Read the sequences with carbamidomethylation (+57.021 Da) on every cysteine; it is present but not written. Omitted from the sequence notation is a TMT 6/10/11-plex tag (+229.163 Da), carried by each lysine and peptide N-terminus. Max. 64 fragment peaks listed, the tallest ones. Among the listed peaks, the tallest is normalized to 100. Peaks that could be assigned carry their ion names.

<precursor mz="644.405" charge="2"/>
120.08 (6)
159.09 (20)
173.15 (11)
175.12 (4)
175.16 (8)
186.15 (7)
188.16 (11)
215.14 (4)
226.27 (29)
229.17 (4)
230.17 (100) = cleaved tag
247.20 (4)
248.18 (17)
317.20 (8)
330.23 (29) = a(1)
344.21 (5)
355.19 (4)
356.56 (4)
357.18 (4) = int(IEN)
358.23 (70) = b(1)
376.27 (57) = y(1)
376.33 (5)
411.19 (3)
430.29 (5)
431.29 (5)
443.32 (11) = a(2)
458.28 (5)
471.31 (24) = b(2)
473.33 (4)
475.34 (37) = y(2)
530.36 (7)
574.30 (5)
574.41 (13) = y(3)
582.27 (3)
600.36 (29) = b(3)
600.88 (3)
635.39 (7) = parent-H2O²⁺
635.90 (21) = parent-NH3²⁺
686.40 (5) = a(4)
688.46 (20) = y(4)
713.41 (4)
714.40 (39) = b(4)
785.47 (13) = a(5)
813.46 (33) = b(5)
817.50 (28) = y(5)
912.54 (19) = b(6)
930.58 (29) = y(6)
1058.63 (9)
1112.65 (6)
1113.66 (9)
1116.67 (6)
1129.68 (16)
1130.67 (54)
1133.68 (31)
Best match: QIENVVK (prob. 0.99)
Formula: C52[13C]8H104N12[15N]2O16; Share of listed intensity explained: 64%; Bonds covered: 6 of 6; Species: Homo sapiens

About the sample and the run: Source species: Homo sapiens. Experimental condition: strain: SaOS-2; material: osteosarcoma cells; tmt mix: MST4 overexpression and empty vector control, three replicates each. The proteins underwent trypsin digestion. Run on Orbitrap Fusion, fragmented with HCD.